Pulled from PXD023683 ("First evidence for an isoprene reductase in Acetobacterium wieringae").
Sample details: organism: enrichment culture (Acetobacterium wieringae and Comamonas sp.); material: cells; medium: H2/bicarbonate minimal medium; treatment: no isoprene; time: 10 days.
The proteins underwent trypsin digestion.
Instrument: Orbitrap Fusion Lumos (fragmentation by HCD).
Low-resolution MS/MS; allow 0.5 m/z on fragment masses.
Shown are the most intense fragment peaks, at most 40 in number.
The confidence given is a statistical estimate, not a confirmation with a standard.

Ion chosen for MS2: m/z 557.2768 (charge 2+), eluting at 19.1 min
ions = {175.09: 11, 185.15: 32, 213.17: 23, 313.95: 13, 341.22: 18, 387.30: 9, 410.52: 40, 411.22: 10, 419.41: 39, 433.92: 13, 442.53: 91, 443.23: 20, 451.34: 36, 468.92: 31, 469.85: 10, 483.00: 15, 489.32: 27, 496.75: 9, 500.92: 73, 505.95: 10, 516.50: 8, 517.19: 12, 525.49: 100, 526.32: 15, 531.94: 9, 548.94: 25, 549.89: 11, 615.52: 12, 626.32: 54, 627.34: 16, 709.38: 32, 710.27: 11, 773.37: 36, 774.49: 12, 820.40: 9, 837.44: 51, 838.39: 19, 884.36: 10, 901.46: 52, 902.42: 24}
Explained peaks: y1 175.09; y4 489.32; y5 626.32; y5++ 313.95; y6 773.37; y6++ 387.30; y7 901.46; y7++ 451.34; y8++ 500.92; b2 213.17; b3 341.22; y7-NH3 884.36; a2 185.15; y5 iso1 627.34; y6 iso1 774.49; y7 iso1 902.42
Shortlist:
#1 IVQM(+15.99)HANER (confidence 0.99)
Calculated mass: 1112.5397 Da; Precursor mass error: -0.6 ppm; Matched intensity: 43%; Bonds covered: 6 of 8; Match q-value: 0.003; Neutral mass: 1112.539 Da; Order not shown by the fragments: A6-E8